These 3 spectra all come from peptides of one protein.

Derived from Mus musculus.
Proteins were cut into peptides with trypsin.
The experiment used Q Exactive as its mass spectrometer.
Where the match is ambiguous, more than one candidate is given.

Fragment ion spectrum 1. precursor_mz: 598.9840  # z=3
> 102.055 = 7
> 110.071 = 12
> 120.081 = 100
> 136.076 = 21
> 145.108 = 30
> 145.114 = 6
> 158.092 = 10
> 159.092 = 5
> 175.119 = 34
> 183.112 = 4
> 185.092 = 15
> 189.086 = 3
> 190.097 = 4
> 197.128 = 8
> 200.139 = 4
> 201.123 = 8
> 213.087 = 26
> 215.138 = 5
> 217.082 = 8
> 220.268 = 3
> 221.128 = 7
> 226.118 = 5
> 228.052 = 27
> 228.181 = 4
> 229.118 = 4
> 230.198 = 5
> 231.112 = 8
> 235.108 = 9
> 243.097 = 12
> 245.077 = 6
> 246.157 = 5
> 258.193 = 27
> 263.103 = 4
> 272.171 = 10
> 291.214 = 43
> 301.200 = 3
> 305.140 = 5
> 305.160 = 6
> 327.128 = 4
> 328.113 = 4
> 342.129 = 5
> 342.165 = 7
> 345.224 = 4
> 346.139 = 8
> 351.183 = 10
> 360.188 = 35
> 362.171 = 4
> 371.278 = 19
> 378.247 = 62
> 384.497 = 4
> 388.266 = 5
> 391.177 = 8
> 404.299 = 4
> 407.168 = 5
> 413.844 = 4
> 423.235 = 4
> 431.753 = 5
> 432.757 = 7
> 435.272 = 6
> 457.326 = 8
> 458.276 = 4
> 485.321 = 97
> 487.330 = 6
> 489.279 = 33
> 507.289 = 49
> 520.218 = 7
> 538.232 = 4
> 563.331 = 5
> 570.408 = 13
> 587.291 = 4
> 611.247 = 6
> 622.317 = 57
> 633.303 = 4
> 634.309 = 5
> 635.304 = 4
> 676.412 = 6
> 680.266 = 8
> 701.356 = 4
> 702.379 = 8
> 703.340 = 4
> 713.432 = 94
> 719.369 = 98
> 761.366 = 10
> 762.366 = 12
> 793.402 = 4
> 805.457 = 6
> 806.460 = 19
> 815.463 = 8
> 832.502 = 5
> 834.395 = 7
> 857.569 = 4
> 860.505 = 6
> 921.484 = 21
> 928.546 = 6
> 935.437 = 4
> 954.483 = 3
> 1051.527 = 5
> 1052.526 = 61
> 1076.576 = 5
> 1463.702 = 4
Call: (+144.10)-LINIDFTDPDESK(+144.10)
Match probability: 0.99
Assigned peaks: 102.06 (imm. E), 120.08 (imm. F), 145.11 (intact tag), 185.09 (internal DP-CO), 189.09 (internal TD-CO), 201.12 (internal ID-CO), 213.09 (internal DP), 217.08 (internal TD), 229.12 (internal ID), 230.20 (a1), 235.11 (internal DF-CO), 245.08 (internal DE), 258.19 (b1), 263.10 (internal DF), 291.21 (y1), 328.11 (internal DPD), 342.13 (internal PDE), 351.18 (y5-H2O++), 360.19 (y5++), 371.28 (b2), 378.25 (y2), 457.33 (a3), 485.32 (b3), 489.28 (y3-H2O), 507.29 (y3), 622.32 (y4), 701.36 (y5-H2O), 713.43 (b5), 719.37 (y5), 832.50 (a6), 834.40 (y6), 860.51 (b6), 935.44 (y7), 1076.58 (b8)

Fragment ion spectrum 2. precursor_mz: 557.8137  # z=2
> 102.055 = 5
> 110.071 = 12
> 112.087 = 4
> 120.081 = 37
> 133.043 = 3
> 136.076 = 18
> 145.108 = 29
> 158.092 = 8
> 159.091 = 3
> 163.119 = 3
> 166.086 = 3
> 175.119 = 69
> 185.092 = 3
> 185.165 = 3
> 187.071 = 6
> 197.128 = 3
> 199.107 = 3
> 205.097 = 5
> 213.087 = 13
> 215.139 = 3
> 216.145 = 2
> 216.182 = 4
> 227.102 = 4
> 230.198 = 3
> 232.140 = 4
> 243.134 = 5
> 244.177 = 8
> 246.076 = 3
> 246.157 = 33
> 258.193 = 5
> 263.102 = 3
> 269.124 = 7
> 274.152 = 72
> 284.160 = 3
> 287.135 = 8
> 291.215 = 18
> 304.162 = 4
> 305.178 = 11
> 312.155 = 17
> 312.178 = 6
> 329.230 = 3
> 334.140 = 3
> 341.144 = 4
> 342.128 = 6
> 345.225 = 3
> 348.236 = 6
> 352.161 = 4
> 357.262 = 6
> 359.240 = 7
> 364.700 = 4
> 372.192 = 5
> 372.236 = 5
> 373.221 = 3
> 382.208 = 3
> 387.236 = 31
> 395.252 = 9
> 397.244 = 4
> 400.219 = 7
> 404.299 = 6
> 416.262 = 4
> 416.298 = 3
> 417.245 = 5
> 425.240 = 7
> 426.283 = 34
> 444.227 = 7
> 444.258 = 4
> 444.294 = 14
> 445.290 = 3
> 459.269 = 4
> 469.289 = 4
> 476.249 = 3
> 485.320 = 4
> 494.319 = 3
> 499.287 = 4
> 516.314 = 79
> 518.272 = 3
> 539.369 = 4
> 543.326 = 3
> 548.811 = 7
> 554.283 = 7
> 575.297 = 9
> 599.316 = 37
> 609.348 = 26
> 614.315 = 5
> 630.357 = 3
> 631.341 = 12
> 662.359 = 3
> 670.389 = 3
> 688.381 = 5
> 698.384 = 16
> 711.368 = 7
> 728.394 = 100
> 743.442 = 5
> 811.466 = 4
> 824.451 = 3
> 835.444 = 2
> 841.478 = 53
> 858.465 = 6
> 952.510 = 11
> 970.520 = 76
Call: (+144.10)-ELPDVLER
Match probability: 0.99
Assigned peaks: 102.06 (imm. E), 112.09 (imm. R-NH3), 145.11 (intact tag), 158.09 (y1-NH3), 175.12 (y1), 185.09 (internal PD-CO), 213.09 (internal PD), 215.14 (internal LE-CO), 243.13 (internal LE), 246.16 (a1), 274.15 (b1), 287.14 (y2-NH3), 304.16 (y2), 312.16 (internal PDV), 359.24 (a2), 364.70 (y6++), 387.24 (b2), 400.22 (y3-NH3), 417.25 (y3), 425.24 (internal LPDV), 499.29 (y4-NH3), 516.31 (y4), 548.81 (parent-H2O++), 554.28 (internal PDVLE), 599.32 (b4), 614.32 (y5-NH3), 631.34 (y5), 670.39 (a5), 698.38 (b5), 711.37 (y6-NH3), 728.39 (y6), 811.47 (b6), 824.45 (y7-NH3), 841.48 (y7)

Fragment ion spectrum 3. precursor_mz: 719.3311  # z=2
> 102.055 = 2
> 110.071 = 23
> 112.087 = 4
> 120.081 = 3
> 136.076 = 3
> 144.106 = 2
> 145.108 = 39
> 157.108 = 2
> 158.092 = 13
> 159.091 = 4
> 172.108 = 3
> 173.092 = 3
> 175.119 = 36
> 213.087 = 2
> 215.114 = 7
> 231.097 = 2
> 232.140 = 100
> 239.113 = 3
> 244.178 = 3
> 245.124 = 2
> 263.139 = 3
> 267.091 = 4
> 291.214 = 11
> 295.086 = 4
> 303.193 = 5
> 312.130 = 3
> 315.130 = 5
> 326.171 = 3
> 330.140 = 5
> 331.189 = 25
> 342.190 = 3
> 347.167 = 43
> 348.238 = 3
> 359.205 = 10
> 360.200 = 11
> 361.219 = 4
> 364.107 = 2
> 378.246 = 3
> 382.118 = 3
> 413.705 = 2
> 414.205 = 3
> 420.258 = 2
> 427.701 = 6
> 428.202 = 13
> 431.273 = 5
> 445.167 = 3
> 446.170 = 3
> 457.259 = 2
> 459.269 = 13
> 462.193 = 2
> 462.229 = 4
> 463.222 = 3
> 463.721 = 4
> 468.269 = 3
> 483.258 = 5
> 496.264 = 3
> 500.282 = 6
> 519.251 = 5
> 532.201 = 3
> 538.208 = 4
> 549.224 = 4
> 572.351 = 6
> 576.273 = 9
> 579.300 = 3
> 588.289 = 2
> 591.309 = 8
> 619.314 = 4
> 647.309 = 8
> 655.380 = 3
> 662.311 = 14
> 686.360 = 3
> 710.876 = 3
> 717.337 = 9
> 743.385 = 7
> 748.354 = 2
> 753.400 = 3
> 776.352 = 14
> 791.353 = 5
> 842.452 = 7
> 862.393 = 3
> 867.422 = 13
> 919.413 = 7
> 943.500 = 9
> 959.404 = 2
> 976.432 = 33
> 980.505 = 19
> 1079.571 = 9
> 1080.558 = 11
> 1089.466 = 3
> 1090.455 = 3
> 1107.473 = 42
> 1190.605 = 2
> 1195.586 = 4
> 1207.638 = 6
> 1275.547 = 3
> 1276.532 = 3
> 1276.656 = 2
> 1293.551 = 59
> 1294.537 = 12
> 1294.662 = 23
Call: (+144.10)-WMGGAELSDDGR
Match probability: 0.99
Assigned peaks: 102.06 (imm. E), 112.09 (imm. R-NH3), 145.11 (intact tag), 157.11 (y1-H2O), 158.09 (y1-NH3), 159.09 (imm. W), 175.12 (y1), 215.11 (y2-NH3), 232.14 (y2), 303.19 (a1), 315.13 (internal GGAE), 330.14 (y3-NH3), 331.19 (b1), 347.17 (y3), 445.17 (y4-NH3), 462.19 (y4), 462.23 (b2), 519.25 (b3), 532.20 (y5-NH3), 549.22 (y5), 576.27 (b4), 619.31 (a5), 647.31 (b5), 662.31 (y6), 748.35 (a6), 776.35 (b6), 791.35 (y7), 862.39 (y8), 919.41 (y9), 959.40 (y10-NH3), 976.43 (y10), 1089.47 (y11-H2O), 1090.46 (y11-NH3), 1107.47 (y11)

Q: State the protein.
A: Prolyl endopeptidase (Prep, Q9QUR6).

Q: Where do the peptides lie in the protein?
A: ELPDVLER (163-170), WMGGAELSDDGR (234-245), LINIDFTDPDESK (313-325).

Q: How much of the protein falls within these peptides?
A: 5% of the protein: 33 of 710 residues.